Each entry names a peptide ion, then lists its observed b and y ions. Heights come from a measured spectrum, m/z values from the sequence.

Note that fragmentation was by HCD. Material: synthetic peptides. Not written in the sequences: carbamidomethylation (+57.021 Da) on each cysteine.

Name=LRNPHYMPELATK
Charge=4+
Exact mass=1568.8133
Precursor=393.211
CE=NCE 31
m/z, INTENSITY, ion
147.113, 28, y1
160.102, 1, y3++
248.160, 27, y2
270.192, 1, b2
309.677, 39, b5++
319.198, 36, y3
384.235, 3, b3
391.209, 100, b6++
432.282, 20, y4
456.729, 52, b7++
505.255, 1, b8++
561.324, 1, y5
569.777, 9, b9++
618.347, 29, b5
658.377, 1, y6
781.410, 8, b6
912.451, 13, b7

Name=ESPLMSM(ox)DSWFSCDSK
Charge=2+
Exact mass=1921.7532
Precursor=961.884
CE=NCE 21
m/z, INTENSITY, ion
147.113, 1, y1
217.082, 1, b2
234.145, 5, y2
314.135, 1, b3
349.172, 3, y3
427.219, 7, b4
509.202, 6, y4
558.259, 10, b5
596.234, 18, y5
645.291, 2, b6
683.258, 1, y11++
743.303, 12, y6
748.778, 6, y12++
792.327, 2, b7
853.847, 100, y14++
897.363, 3, y15++
907.354, 2, b8
929.382, 6, y7
994.386, 2, b9
1016.414, 6, y8
1131.441, 6, y9
1180.465, 3, b10
1278.477, 5, y10
1327.533, 4, b11
1365.509, 18, y11
1414.565, 1, b12
1496.549, 6, y12

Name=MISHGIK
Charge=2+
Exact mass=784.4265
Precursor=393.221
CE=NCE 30
m/z, INTENSITY, ion
147.113, 32, y1
245.132, 9, b2
260.197, 8, y2
271.158, 1, y5++
317.218, 29, y3
320.168, 1, b6++
327.700, 3, y6++
332.164, 2, b3
454.277, 15, y4
526.244, 4, b5
541.309, 100, y5
639.328, 1, b6
654.393, 45, y6

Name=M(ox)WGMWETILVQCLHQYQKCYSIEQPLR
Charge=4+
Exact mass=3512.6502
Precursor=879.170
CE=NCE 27
m/z, INTENSITY, ion
175.119, 14, y1
334.122, 100, b2
385.256, 22, y3
391.143, 73, b3
513.314, 19, y4
522.184, 37, b4
583.287, 8, y9++
617.305, 10, y14+++
642.357, 28, y5
647.335, 15, y10++
708.263, 8, b5
711.364, 7, y11++
751.030, 15, y17+++
755.441, 15, y6
784.053, 23, y18+++
792.896, 14, y12++
821.747, 28, y19+++
837.306, 5, b6
842.473, 38, y7
856.925, 22, y13++
859.442, 28, y20+++
891.402, 7, b20+++
893.124, 36, y21+++
925.454, 22, y14++
936.139, 59, y22+++
938.354, 8, b7
981.996, 16, y15++
998.165, 71, y23+++
1005.536, 23, y8
1041.845, 16, y24+++
1060.852, 81, y25+++
1122.879, 8, y26+++
1126.041, 40, y17++
1165.567, 16, y9
1175.575, 48, y18++
1232.117, 39, y19++
1288.659, 11, y20++
1339.183, 15, y21++

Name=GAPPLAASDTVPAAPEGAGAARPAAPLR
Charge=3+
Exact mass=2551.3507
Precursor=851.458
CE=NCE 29
m/z, INTENSITY, ion
129.066, 3, b2
175.119, 11, y1
226.119, 11, b3
323.171, 3, b4
385.256, 2, y3
390.746, 1, y7++
436.255, 6, b5
456.293, 1, y4
507.293, 34, b6
554.323, 3, y12++
578.330, 50, b7
624.383, 6, y6
665.362, 2, b8
667.370, 9, y14++
702.889, 4, y15++
738.408, 2, y16++
786.934, 42, y17++
836.468, 7, y18++
881.436, 1, b10
886.992, 14, y19++
944.505, 9, y20++
980.505, 3, b11
988.021, 100, y21++
1023.540, 73, y22++
1059.059, 13, y23++
1115.601, 4, y24++
1164.127, 11, y25++

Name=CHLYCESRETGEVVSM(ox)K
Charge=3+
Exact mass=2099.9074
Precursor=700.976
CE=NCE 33
m/z, INTENSITY, ion
147.113, 16, y1
294.148, 13, y2
298.097, 100, b2
381.180, 22, y3
411.181, 38, b3
480.249, 5, y4
553.729, 1, b8++
574.244, 7, b4
579.317, 4, y5
618.250, 4, b9++
619.806, 14, y11++
668.774, 4, b10++
684.327, 4, y12++
697.285, 5, b11++
734.275, 3, b5
761.806, 55, b12++
764.343, 11, y13++
811.340, 37, b13++
845.874, 30, y14++
860.875, 13, b14++
863.317, 5, b6
902.416, 36, y15++
904.391, 4, b15++
1106.451, 1, b8

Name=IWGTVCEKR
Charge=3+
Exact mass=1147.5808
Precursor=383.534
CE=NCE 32
m/z, INTENSITY, ion
175.119, 34, y1
296.647, 17, y4++
300.171, 4, b2
303.214, 36, y2
346.181, 24, y5++
396.705, 10, y6++
425.216, 24, y7++
432.257, 17, y3
458.240, 1, b4
487.742, 1, b8++
518.256, 4, y8++
592.287, 100, y4
691.356, 45, y5
717.339, 1, b6
792.403, 16, y6
849.425, 45, y7

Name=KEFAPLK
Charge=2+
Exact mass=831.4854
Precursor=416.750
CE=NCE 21
m/z, INTENSITY, ion
147.113, 47, y1
258.145, 5, b2
260.197, 4, y2
287.155, 4, b5++
357.250, 28, y3
405.213, 3, b3
428.287, 9, y4
476.250, 16, b4
573.303, 6, b5
575.355, 53, y5
686.387, 50, b6
704.398, 100, y6